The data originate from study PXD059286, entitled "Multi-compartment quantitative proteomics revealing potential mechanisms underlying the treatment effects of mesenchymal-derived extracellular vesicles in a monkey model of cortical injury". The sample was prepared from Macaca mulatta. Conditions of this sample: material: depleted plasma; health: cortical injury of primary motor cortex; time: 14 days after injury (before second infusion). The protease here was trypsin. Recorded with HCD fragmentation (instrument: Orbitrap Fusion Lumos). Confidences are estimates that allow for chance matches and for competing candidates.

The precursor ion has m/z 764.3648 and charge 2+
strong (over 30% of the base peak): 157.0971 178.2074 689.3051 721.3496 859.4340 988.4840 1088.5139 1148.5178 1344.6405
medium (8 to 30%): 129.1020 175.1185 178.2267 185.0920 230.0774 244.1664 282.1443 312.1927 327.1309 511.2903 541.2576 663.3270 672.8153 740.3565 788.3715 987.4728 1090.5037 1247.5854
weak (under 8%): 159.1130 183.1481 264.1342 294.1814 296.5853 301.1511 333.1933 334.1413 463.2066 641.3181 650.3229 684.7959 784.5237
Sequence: DNPLTQAVPEC[Carbamidomethyl]QR
Probability: 99%
Lower-ranked matches: nothing close
Theoretical neutral mass: 1526.7147 Da | Explained intensity: 34% | Backbone bonds with an ion: 8 of 12 | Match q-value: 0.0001
Peak labels: y5 at 689.3051, y9 at 1088.5139, y6 at 788.3715, y8 at 987.4728, b3 at 327.1309, b2 at 230.0774, int. PLTQA at 511.2903, b7 at 740.3565, int. PLT at 312.1927, b5 at 541.2576, y1 at 175.1185, y11-17(2+) at 641.3181, int. PLT-18 at 294.1814, y3 at 463.2066, int. TQA at 301.1511